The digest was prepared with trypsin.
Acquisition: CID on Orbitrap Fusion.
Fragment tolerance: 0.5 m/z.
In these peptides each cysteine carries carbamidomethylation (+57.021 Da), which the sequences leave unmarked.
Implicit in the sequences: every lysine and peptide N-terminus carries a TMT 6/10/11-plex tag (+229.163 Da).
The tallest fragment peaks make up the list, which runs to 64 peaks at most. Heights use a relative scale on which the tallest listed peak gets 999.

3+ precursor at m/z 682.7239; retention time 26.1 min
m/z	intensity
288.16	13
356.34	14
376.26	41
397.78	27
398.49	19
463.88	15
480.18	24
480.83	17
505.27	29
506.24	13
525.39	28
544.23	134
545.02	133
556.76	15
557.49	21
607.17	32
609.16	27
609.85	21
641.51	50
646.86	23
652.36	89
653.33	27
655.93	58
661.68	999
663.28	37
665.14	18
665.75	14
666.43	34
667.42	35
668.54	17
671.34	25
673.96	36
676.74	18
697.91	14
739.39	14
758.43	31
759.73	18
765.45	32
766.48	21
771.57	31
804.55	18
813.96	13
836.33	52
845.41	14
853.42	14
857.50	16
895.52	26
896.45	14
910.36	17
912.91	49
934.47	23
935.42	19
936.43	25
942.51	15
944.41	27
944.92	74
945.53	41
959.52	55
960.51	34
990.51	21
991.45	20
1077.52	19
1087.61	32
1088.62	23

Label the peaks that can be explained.
376.26 [y1], 505.27 [y2], 652.36 [y3], 765.45 [y4], 990.51 [y6], 1087.61 [y7], 544.23 [y7(2+)], 959.52 [b6], 480.18 [b6(2+)], 641.51 [b9(2+)], 771.57 [b11(2+)], 506.24 [y2+i], 653.33 [y3+i], 960.51 [b6+i], 1088.62 [y7+i]

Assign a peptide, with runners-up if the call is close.
  RVPETM[Oxidation]PPQLFEK [99%]

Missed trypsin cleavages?
1; cleavage was missed after R1.

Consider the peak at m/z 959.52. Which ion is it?
m/z 959.52: b6, the first 6 residues (RVPETM), charge 1+.

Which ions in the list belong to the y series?
y1, y2, y3, y4, y6 and y7.